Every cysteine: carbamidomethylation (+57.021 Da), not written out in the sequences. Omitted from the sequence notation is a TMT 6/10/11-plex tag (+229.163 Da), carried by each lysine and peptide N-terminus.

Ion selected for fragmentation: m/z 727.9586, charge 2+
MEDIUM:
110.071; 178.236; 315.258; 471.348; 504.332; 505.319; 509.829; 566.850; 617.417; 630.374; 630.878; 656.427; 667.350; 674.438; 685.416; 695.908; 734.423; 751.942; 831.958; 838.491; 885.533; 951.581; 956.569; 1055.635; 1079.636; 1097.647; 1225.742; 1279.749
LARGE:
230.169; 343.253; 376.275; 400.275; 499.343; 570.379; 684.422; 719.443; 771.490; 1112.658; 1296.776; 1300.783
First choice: IGVANPGLQK
Confidence: very high
Next best: none in contention
Formula: C60[13C]8H117N15[15N]2O17; Calculated mass: 1453.9022 Da; Intensity explained: 75%; Bonds covered: 9 of 9; Protein: Carbonic anhydrase (CA2, A0ABI7XXQ5); Location: 152-161; Species: Felis catus; Observed mass: 1453.903 Da
Fragment matches:
ion	m/z
y1	376.275
y2	504.332
y3	617.417
y4	674.438
y5	771.490
y6	885.533
y7	956.569
y8	1055.635
y9	1112.658
b1	343.253
b2	400.275
b3	499.343
b4	570.379
b5	684.422
b7	838.491
b8	951.581
b9	1079.636
y4-H2O	656.427
a1	315.258
a3	471.348
precursor-NH3^2	719.443
intact tag	230.169

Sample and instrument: Organism of origin: Felis catus. Experimental condition: material: kidney cortex. The proteins had been digested by trypsin. For these measurements the instrument was Orbitrap Fusion Lumos.